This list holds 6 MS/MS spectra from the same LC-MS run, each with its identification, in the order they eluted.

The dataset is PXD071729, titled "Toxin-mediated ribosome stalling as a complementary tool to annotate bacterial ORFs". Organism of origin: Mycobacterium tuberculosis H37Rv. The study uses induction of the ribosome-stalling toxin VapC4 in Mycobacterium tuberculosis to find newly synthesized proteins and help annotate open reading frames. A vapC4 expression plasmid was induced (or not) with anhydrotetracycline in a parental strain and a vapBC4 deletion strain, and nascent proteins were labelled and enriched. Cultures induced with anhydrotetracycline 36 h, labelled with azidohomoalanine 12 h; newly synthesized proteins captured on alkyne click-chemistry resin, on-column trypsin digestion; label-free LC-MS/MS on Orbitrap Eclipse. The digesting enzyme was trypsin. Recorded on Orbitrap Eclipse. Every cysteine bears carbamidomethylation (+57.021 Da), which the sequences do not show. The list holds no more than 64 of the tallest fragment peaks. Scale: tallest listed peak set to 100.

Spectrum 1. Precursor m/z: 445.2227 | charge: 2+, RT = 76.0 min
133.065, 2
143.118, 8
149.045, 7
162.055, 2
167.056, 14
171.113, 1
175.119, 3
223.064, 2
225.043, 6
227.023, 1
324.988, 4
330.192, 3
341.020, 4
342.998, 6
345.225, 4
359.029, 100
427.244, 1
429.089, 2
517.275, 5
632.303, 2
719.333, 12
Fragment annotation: 175.119 = y1 +R, 345.225 = y3 +AV, 517.275 = y5 +GD, 632.303 = y6 +D, 719.333 = y7 +S, 171.113 = b2 +AV, 143.118 = a2
Best hit: AVSDGDAVR (confident)

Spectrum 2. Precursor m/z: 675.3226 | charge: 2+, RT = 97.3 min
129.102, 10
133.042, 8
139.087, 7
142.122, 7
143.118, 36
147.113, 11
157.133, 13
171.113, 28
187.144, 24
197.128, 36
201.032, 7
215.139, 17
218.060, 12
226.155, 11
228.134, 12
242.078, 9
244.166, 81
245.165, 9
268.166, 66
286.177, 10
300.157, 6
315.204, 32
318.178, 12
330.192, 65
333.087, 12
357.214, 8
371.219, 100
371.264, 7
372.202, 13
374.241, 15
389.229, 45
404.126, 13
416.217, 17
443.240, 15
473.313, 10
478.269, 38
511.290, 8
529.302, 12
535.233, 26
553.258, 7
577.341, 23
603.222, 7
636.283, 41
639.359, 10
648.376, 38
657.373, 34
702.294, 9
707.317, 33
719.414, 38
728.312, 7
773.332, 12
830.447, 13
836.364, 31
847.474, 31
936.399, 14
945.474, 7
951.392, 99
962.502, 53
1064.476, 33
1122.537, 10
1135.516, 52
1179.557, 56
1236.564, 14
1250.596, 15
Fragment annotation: 147.113 = y1 +K, 318.178 = y4 +GGG, 535.233 = y6 +GC, 636.283 = y7 +T, 707.317 = y8 +A, 836.364 = y9 +E, 951.392 = y10 +D, 1064.476 = y11 +I, 1135.516 = y12 +A, 1236.564 = y13 +T, 215.139 = b2 +IT, 286.177 = b3 +A, 129.102 = y1-H2O, 197.128 = b2-H2O, 268.166 = b3-H2O, 187.144 = a2, 300.157 = internal AID, 133.042 = imm(C(cam))
Best hit: ITAIDEATGCGGGK (confident)
Probable co-eluting peptide: VAGCDQAAVYAPK (2+), giving 171.113 = b2, 228.134 = b3, 244.166 = y2, 315.204 = y3, 478.269 = y4, 577.341 = y5, 648.376 = y6, 702.294 = b7, 719.414 = y7, 773.332 = b8, 847.474 = y8, 962.502 = y9, 1122.537 = y10, 1179.557 = y11, 1250.596 = y12

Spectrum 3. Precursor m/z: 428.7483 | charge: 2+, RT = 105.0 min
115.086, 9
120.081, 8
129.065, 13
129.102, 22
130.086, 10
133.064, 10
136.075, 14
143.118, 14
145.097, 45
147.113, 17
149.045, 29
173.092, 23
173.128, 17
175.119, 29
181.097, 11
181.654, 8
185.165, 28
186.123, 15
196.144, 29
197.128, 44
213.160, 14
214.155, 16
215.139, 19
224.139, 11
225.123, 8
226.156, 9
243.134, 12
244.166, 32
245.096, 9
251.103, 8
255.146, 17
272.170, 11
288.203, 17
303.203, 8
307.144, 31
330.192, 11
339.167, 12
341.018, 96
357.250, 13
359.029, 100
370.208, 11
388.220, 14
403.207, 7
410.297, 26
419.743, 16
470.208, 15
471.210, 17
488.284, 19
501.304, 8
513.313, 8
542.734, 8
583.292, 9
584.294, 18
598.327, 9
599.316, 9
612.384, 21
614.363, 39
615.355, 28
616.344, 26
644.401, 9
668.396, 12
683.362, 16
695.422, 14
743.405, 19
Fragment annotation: 147.113 = y1 +K, 244.166 = y2 +P, 388.220 = y4 +GS, 501.304 = y5 +L, 129.102 = y1-H2O, 130.086 = y1-NH3, 226.156 = y2-H2O, 370.208 = y4-H2O, 224.139 = b2-H2O, 225.123 = b2-NH3, 339.167 = b3-NH3, 214.155 = a2, 419.743 = p-H2O 2+
Best hit: QINLGSPK (fairly confident)

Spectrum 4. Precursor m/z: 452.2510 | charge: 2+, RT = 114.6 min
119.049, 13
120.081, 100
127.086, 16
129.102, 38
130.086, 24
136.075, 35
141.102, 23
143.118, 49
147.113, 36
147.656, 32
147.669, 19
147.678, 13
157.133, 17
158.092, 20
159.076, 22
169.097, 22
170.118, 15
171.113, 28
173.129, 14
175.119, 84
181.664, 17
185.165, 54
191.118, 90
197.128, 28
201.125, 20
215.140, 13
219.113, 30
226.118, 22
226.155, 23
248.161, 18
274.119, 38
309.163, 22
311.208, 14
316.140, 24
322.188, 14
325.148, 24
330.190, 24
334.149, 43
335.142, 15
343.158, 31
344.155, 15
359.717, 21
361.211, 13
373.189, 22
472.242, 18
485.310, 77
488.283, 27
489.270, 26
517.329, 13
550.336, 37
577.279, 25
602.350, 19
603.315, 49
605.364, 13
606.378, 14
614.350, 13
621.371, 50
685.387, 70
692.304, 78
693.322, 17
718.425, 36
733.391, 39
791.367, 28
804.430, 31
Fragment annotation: 147.113 = y1 +K, 361.211 = y3 +VD, 489.270 = y4 +Q, 602.350 = y5 +I, 733.391 = y6 +M, 804.430 = y7 +A, 171.113 = b2 +VA, 129.102 = y1-H2O, 130.086 = y1-NH3, 472.242 = y4-NH3, 143.118 = a2
Best hit: VAMIQVDK (fairly confident)

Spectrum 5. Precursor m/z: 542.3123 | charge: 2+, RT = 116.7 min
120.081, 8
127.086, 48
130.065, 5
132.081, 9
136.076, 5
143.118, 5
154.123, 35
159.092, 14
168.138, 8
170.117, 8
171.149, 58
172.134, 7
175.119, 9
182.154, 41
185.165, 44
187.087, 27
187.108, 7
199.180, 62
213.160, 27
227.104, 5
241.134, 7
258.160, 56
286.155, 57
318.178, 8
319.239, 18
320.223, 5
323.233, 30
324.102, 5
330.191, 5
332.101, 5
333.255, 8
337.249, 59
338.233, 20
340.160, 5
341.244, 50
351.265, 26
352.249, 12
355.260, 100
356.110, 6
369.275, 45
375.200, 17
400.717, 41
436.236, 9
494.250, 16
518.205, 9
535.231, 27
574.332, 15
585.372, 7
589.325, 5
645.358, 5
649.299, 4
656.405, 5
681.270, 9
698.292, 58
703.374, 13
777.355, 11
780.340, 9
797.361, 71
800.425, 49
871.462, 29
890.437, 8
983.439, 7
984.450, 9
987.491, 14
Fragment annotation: 175.119 = y1 +R, 574.332 = y5, 703.374 = y6 +E, 800.425 = y7 +P, 400.717 = y7 2+, 871.462 = y8 +A, 436.236 = y8 2+, 213.160 = b2 +VL, 185.165 = a2
Best hit: VLAPESLAQR (confident)

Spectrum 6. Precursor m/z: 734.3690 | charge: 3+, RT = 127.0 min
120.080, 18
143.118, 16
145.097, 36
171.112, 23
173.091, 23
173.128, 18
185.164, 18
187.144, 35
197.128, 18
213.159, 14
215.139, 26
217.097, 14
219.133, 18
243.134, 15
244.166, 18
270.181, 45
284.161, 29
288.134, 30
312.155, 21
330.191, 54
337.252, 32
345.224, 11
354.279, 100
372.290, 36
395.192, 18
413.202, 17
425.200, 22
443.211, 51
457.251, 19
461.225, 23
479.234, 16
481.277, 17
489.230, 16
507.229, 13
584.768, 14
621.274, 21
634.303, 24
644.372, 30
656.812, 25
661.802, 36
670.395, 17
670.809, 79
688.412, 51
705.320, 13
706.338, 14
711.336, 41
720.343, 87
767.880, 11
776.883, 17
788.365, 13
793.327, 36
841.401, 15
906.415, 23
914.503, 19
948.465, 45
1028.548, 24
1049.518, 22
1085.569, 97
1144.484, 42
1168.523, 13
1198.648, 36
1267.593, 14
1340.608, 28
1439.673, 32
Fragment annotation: 219.133 = y2 +IS, 173.091 = b2 +TA, 1144.484 = b11, 621.274 = b12 2+ +P, 1340.608 = b13 +V, 670.809 = b13 2+, 1439.673 = b14 +V, 720.343 = b14 2+, 776.883 = b15 2+ +I, 841.401 = b16 2+ +E, 661.802 = b13-H2O 2+, 711.336 = b14-H2O 2+, 767.880 = b15-H2O 2+, 145.097 = a2, 312.155 = internal DPV, 413.202 = internal TDPV
Best hit: TATDGNDRPTDPVVIESITIS (fairly confident)
Probable co-eluting peptide: AVVIGNGNVALDVAR (2+), giving 171.112 = b2, 270.181 = b3, 345.224 = y3, 644.372 = y6, 914.503 = y9, 1028.548 = y10, 1085.569 = y11, 1198.648 = y12